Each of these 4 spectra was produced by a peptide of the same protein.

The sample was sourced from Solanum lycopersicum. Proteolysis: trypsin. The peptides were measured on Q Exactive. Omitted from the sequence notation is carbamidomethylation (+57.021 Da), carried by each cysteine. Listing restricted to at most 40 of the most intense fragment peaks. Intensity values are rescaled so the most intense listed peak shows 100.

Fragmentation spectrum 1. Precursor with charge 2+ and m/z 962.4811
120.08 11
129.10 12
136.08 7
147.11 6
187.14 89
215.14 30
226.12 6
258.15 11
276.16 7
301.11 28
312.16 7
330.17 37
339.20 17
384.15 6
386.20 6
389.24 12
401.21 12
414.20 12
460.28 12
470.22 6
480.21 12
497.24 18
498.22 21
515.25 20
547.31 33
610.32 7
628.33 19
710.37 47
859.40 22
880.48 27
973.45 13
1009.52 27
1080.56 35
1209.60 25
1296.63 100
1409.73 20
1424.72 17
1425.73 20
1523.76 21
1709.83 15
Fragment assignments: 147.11 y1, 276.16 y2, 389.24 y3, 460.28 y4, 547.31 y5, 710.37 y6, 880.48 y8, 1009.52 y9, 1080.56 y10, 1209.60 y11, 1296.63 y12, 1409.73 y13, 1523.76 y14, 1709.83 y16, 215.14 b2, 330.17 b3, 401.21 b4, 515.25 b5, 628.33 b6, 129.10 y1-H2O, 258.15 y2-H2O, 312.16 b3-H2O, 497.24 b5-H2O, 498.22 b5-NH3, 610.32 b6-H2O, 187.14 a2, 301.11 DAN internal, 386.20 ANLS internal, 414.20 IDAN internal, 136.08 immonium Y
Match: TIDANLSEAEGIYSALEK (99%)

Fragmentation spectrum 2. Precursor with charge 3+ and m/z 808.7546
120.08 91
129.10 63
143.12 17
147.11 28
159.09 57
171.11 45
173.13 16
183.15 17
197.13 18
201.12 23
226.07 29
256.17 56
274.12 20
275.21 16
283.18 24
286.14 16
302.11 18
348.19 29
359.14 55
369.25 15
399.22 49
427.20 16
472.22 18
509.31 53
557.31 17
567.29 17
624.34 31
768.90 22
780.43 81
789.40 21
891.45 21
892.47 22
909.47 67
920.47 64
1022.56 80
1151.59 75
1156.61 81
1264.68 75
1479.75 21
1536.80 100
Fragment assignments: 147.11 y1, 275.21 y2, 509.31 y4, 624.34 y5, 780.43 y7, 909.47 y8, 1022.56 y9, 1151.59 y10, 1264.68 y11, 1479.75 y13, 1536.80 y14, 768.90 y14²⁺, 920.47 y17²⁺, 171.11 b2, 399.22 b4, 789.40 b7, 129.10 y1-H2O, 891.45 y8-H2O, 567.29 b5-H2O, 143.12 a2, 274.12 DW-CO internal, 286.14 GID internal, 302.11 DW internal, 359.14 DWG internal, 472.22 GIDW internal, 120.08 immonium F, 159.09 immonium W
Match: LGIDWGFVGSQLELEGVDSFKK (99%)

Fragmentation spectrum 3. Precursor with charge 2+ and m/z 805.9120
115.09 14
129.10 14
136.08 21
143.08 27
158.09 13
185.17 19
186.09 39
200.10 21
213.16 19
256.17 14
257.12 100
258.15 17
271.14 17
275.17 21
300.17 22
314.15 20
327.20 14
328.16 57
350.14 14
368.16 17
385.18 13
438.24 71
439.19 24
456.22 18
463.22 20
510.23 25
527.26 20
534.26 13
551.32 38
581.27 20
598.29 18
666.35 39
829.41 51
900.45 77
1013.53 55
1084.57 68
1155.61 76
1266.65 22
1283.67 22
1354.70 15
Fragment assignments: 275.17 y2, 438.24 y3, 551.32 y4, 666.35 y5, 829.41 y6, 900.45 y7, 1013.53 y8, 1084.57 y9, 1155.61 y10, 1283.67 y11, 1354.70 y12, 143.08 b2, 257.12 b3, 328.16 b4, 456.22 b5, 527.26 b6, 598.29 b7, 129.10 y1-H2O, 258.15 y2-NH3, 1266.65 y11-NH3, 439.19 b5-NH3, 510.23 b6-NH3, 581.27 b7-NH3, 115.09 a2, 300.17 a4, 158.09 AN-CO internal, 186.09 AN internal, 200.10 AQ internal, 256.17 AAL internal, 271.14 AQA internal, 314.15 NAQ internal, 327.20 AALA internal, 350.14 AYD internal, 385.18 ANAQ internal, 463.22 LAYD internal, 136.08 immonium Y
Match: AANAQAALAYDLYQK (99%)

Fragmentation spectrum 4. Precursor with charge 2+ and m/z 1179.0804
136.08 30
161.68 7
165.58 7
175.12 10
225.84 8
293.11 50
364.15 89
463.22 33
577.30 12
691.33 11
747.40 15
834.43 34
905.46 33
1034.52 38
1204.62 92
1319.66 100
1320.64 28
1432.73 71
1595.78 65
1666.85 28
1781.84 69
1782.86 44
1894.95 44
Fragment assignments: 175.12 y1, 577.30 y5, 747.40 y7, 834.43 y8, 905.46 y9, 1034.52 y10, 1204.62 y12, 1319.66 y13, 1432.73 y14, 1595.78 y15, 1666.85 y16, 1781.84 y17, 1894.95 y18, 293.11 b2, 364.15 b3, 463.22 b4, 691.33 b6, 136.08 immonium Y
Match: YEAVIDAYLDGLEASGLSDLSR (99%)

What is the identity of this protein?
Transaldolase (TAL, Q9FVH1).

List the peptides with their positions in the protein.
YEAVIDAYLDGLEASGLSDLSR (240-261), AANAQAALAYDLYQK (296-310), TIDANLSEAEGIYSALEK (377-394), LGIDWGFVGSQLELEGVDSFKK (395-416).

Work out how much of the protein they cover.
Residue count: 77 covered of 437 total (18%).